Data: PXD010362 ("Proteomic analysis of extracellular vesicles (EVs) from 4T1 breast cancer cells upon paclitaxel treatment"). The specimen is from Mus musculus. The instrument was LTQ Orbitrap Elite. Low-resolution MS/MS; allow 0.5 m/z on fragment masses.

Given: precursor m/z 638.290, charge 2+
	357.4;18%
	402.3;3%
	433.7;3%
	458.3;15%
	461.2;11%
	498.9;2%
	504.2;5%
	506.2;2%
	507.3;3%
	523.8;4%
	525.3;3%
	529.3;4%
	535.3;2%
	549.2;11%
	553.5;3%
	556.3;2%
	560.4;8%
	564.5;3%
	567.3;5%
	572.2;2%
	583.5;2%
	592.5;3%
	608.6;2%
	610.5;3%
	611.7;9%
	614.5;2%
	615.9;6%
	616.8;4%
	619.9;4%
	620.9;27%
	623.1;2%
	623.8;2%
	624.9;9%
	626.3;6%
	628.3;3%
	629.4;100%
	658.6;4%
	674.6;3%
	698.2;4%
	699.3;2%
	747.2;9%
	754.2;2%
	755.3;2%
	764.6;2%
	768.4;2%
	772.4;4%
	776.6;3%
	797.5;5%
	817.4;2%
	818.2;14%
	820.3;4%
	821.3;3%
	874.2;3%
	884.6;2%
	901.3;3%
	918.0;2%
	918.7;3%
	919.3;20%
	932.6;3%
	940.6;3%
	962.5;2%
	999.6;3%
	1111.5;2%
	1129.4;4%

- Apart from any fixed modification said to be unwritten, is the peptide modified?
  Yes, as follows: ammonia loss on the N-terminus, carbamidomethylation on C1 and carbamidomethylation on C4.

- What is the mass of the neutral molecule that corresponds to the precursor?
  Using (m/z − 1.00728) × 2, the mass is 1274.565 Da.

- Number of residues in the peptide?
  Residues: 11.

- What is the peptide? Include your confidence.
  [Ammonia-loss]-C[Carbamidomethyl]TVC[Carbamidomethyl]NEATPIK (0.99)

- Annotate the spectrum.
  {"precursor-H2O 2+": 629.4, "b(8)": 919.3, "y(3)": 357.4, "y(4)": 458.3, "b(7)": 818.2, "b(6)": 747.2, "b(4)": 504.2, "y(7)": 772.4, "b(10)": 1129.4, "y(5)": 529.3, "b(8)-H2O": 901.3, "b(10)-H2O": 1111.5}

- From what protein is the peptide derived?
  Type 2 phosphatidylinositol 4,5-bisphosphate 4-phosphatase (Pip4p2, Q9CZX7), residues 78 to 88.

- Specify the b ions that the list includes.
  b4, b6, b7, b8 and b10.